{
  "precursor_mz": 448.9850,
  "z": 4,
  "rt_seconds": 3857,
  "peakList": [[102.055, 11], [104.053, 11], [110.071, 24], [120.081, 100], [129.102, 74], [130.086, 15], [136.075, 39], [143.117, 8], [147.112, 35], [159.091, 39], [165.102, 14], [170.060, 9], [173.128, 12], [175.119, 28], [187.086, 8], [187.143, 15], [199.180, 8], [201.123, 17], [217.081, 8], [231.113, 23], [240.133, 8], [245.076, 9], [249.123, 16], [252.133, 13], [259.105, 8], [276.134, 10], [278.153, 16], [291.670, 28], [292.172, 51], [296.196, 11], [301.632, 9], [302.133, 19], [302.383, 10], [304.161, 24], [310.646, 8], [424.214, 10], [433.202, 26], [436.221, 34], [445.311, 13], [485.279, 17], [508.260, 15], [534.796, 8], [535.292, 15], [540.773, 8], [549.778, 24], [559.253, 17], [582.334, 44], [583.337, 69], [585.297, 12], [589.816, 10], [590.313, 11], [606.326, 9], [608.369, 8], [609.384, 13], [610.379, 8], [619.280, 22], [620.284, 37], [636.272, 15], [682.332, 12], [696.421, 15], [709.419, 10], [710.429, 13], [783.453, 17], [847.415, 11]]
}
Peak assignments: 147.112 (y(1)); 278.153 (y(2)); 436.221 (y(4)); 535.292 (y(5)); 606.326 (y(6)); 847.415 (b(7)); 424.214 (b(7)^2+); 508.260 (b(9)^2+); 129.102 (y(1)-H2O); 130.086 (y(1)-NH3); 549.778 (b(10)-H2O^2+); 585.297 (b(11)-H2O^2+); 104.053 (imm. M); 110.071 (imm. H)
Putative peptide: C[Propionamide]AIHLHTPATAAVSAMK, probability 0.35

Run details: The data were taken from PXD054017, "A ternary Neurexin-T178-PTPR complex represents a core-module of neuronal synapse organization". The study covers Mus musculus and Rattus norvegicus. Recorded for this sample: material: brain membrane fraction; treatment: none (input membranes); method: Q Exactive HF-X, HCD top25. enzyme=trypsin. The fragmentation method was HCD.